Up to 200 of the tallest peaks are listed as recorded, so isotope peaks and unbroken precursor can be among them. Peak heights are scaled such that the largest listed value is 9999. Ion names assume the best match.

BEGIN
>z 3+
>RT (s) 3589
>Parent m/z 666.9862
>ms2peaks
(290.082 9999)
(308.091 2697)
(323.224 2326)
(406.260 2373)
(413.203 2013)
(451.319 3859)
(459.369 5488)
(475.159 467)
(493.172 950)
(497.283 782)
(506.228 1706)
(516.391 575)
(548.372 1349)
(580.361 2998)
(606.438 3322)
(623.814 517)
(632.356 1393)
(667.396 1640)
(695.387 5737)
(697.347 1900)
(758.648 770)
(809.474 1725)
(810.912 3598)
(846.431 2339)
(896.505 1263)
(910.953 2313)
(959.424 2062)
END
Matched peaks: 308.09 y2 +EC[Carbamidomethyl], 493.17 y5 +GGA, 406.26 b1 +[TMTpro]-T, 632.36 b3 +PE, 623.81 b8++, 697.35 b9++ +F, 810.91 b12++ +LGG, 846.43 b13++ +A, 910.95 b14++ +E, 290.08 y2-H2O, 475.16 y5-H2O
Plausible peptides:
1. [TMTpro]-TPELRDDDFLGGAEC[Carbamidomethyl] [99%]
Mods: a TMTpro tag on the N-terminus and carbamidomethylation on C15
Formula: C78[13C]7H132N20[15N]2O31S
Calculated monoisotopic mass: 1997.9325 Da
Precursor mass error: +2.1 ppm
Explained intensity: 43%
Protein match: Copine-1 (CPNE1, Q99829)
Position in protein: 85-99
Taxon: Homo sapiens
Neutral mass: 1997.937 Da
Peptide ends: one end was not made by the enzyme
Residues the ladder does not order: P2-E3, L4-D8

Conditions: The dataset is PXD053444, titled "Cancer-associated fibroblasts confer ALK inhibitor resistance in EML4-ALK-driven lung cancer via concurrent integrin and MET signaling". Origin (species): Homo sapiens. Sample conditions: run type: fraction series; extract: whole proteome (no phospho-enrichment); tmt channels: vehicle (DMSO) or ALK inhibitor (AL1), monoculture or coculture with fibroblasts, 4 replicates each; fraction: 03. Digestion was done with trypsin. MS used: Q Exactive.